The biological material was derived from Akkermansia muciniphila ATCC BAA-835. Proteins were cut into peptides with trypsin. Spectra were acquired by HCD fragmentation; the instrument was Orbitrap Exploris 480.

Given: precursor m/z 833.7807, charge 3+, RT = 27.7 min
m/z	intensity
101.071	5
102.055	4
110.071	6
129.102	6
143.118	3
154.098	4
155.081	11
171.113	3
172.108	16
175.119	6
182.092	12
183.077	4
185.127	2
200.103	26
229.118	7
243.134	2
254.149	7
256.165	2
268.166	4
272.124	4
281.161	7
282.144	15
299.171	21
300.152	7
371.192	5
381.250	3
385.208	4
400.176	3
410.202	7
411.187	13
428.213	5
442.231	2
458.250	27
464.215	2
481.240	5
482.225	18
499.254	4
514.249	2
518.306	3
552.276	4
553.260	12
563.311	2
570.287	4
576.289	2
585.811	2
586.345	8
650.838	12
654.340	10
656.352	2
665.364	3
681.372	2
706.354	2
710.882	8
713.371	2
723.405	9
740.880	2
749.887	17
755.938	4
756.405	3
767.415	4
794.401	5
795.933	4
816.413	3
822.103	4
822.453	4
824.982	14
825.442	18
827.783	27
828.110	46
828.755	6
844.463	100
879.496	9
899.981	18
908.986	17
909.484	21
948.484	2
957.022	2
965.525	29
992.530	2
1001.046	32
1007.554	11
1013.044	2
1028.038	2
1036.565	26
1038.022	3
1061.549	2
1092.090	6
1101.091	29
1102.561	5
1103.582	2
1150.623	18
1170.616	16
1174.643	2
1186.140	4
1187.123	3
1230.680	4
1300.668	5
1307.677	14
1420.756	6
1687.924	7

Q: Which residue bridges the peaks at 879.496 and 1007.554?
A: Between the peaks lies a gap of 128.058, matching glutamine (Q), for which the residue mass is 128.059.

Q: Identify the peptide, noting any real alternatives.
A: QAVEAALEPGILHYQGVHKPWR
Conf.: almost certain, 99%

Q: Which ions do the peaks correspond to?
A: 101.07 a1; 102.06 imm(E); 110.07 imm(H); 143.12 int(AV-CO); 155.08 int(PG); 171.11 int(AV); 172.11 a2; 175.12 y1; 182.09 b2-H2O; 183.08 b2-NH3; 185.13 int(AL); 200.10 b2; 229.12 int(VE); 243.13 int(LE); 256.17 int(AAL); 268.17 int(PGI); 272.12 int(EAA); 281.16 b3-H2O; 282.14 b3-NH3; 299.17 b3; 371.19 int(AVEA); 381.25 int(PGIL); 385.21 int(EAAL); 410.20 b4-H2O; 411.19 b4-NH3; 428.21 b4; 458.25 y3; 481.24 b5-H2O; 482.23 b5-NH3; 499.25 b5; 518.31 int(PGILH); 552.28 b6-H2O; 553.26 b6-NH3; 570.29 b6; 585.81 y9++; 586.35 y4; 654.34 y10++; 656.35 b13-H2O++; 665.36 b13++; 681.37 int(PGILHY); 710.88 y11++; 723.41 y5; 767.42 y20+++; 794.40 b8-H2O; 795.93 y13++; 827.78 prec-H2O+++; 828.11 prec-NH3+++; 844.46 y14++; 879.50 y7; 899.98 y15-H2O++; 908.99 y15++; 909.48 y15++ 13C; 948.48 b10-H2O; 957.02 y16-NH3++; 965.53 y16++; 992.53 y17-NH3++; 1001.05 y17++; 1007.55 y8; 1028.04 y18-NH3++; 1036.57 y18++; 1092.09 y19-H2O++; 1101.09 y19++; 1150.62 y20++; 1170.62 y9; 1174.64 b12-H2O; 1186.14 y21++; 1307.68 y10; 1420.76 y11; 1687.92 y14